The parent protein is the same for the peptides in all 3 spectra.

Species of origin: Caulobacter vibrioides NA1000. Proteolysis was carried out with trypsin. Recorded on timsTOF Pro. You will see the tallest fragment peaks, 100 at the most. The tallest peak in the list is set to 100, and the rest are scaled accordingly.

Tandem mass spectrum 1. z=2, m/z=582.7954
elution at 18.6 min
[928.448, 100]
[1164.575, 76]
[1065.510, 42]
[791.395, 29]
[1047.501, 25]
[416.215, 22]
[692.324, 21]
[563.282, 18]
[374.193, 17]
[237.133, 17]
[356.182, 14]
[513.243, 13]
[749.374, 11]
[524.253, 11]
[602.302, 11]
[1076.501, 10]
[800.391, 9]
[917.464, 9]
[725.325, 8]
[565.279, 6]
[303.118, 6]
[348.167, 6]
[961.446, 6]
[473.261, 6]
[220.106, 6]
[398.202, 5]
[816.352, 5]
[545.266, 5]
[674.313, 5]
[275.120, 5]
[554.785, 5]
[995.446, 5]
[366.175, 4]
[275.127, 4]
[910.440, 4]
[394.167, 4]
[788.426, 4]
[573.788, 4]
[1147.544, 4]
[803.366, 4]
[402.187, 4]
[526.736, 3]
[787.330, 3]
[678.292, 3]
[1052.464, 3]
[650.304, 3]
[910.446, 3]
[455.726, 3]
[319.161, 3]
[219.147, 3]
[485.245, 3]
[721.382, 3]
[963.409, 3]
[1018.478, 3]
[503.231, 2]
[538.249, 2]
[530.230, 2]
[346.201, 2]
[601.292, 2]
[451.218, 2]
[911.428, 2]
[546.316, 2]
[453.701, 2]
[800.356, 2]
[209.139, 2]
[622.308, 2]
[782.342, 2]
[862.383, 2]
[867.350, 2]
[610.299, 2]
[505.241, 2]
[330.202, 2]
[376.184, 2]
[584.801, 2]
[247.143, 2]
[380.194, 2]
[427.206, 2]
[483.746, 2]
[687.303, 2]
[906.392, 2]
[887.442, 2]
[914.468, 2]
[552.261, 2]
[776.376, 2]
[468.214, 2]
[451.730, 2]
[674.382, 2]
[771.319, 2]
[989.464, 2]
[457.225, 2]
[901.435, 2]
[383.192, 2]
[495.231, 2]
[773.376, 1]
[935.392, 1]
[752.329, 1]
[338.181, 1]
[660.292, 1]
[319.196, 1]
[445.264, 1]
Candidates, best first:
  VHHVEFPDGK	almost certain, 99%
Assignments:
209.14 a2
237.13 b2
275.13 internal HH
319.16 y3
346.20 a3
348.17 internal HVE-H2O
356.18 b3-H2O
366.18 internal HVE
374.19 b3
376.18 internal VEF
398.20 y4-H2O
416.22 y4
445.26 a4
455.73 y8-H2O²⁺
473.26 b4
513.24 internal HVEF
524.25 y9-H2O²⁺
545.27 y5-H2O
563.28 y5
573.79 precursor-H2O²⁺
602.30 b5
674.31 y6-H2O
692.32 y6
721.38 a6
749.37 b6
773.38 y7-H2O
791.40 y7
910.44 y8-H2O
911.43 y8-NH3
928.45 y8
961.45 b8
1018.48 b9
1047.50 y9-H2O
1065.51 y9
1164.58 precursor

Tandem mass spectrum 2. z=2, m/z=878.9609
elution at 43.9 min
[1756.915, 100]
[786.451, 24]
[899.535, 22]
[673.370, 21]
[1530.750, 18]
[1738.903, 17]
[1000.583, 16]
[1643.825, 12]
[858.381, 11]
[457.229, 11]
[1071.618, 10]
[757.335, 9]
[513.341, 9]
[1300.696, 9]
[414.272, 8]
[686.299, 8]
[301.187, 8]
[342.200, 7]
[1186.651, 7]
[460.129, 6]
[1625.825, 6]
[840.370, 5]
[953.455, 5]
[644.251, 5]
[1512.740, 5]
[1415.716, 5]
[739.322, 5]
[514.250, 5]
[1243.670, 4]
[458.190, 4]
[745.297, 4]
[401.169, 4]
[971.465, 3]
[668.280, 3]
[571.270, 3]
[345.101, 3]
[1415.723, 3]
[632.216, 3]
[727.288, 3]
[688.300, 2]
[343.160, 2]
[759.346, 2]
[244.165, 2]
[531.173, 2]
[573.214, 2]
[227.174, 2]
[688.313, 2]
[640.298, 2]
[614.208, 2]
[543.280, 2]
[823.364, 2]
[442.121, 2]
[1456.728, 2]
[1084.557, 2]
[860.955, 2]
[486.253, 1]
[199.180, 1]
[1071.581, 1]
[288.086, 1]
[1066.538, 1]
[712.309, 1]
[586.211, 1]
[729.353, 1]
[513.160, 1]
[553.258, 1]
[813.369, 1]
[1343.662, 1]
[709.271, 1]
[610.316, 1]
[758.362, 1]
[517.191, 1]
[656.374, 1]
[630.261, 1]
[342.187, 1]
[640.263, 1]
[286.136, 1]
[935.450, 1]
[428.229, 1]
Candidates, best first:
  ILDDGGDATLLC(cam)VLGPK	almost certain, 99%
Assignments:
199.18 a2
227.17 b2
244.17 y2
301.19 y3
342.20 b3
345.10 internal DDGG
401.17 internal LDDG
414.27 y4
457.23 b4
486.25 a5
513.34 y5
514.25 b5
543.28 a6
553.26 b6-H2O
571.27 b6
668.28 b7-H2O
673.37 y6
686.30 b7
739.32 b8-H2O
757.34 b8
786.45 y7
840.37 b9-H2O
858.38 b9
899.54 y8
953.46 b10-H2O
971.47 b10
1000.58 y9
1066.54 b11-H2O
1071.62 y10
1084.56 b11
1186.65 y11
1243.67 y12
1300.70 y13
1343.66 b13
1415.72 y14
1456.73 b14
1512.74 y15-H2O
1530.75 y15
1625.83 y16-H2O
1643.83 y16
1756.92 precursor

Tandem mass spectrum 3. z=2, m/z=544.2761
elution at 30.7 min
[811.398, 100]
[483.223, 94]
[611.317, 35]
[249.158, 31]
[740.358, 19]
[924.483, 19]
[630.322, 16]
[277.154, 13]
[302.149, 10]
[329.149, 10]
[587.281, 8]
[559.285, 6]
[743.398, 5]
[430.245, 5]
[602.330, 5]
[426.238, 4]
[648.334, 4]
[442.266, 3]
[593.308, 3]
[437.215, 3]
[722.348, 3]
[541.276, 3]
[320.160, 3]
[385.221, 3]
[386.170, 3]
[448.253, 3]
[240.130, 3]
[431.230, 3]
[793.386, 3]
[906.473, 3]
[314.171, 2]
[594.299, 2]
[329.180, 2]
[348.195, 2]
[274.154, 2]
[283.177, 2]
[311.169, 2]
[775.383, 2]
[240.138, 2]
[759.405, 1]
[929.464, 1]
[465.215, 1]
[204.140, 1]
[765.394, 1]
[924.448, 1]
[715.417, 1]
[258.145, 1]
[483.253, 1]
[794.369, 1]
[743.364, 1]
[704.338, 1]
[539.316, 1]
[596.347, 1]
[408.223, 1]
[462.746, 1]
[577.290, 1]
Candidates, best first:
  YLAEKPGFY	almost certain, 99%
Assignments:
249.16 a2
258.15 internal EK
277.15 b2
283.18 internal KPG
302.15 internal PGF
311.17 internal AEK-H2O
314.17 internal LAE
329.15 y2
329.18 internal AEK
348.20 b3
386.17 y3
430.25 internal KPGF
442.27 internal LAEK
462.75 y8²⁺
465.22 y4-H2O
483.22 y4
594.30 y5-NH3
611.32 y5
722.35 y6-H2O
740.36 y6
759.41 b7
793.39 y7-H2O
794.37 y7-NH3
811.40 y7
906.47 b8
924.48 y8

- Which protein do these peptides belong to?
  Adenosylhomocysteinase (ahcY, Q9ABH0).

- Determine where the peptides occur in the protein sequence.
  ILDDGGDATLLCVLGPK (126-142), YLAEKPGFY (168-176), VHHVEFPDGK (356-365).

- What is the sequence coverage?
  8% of the sequence (36 out of 463 residues).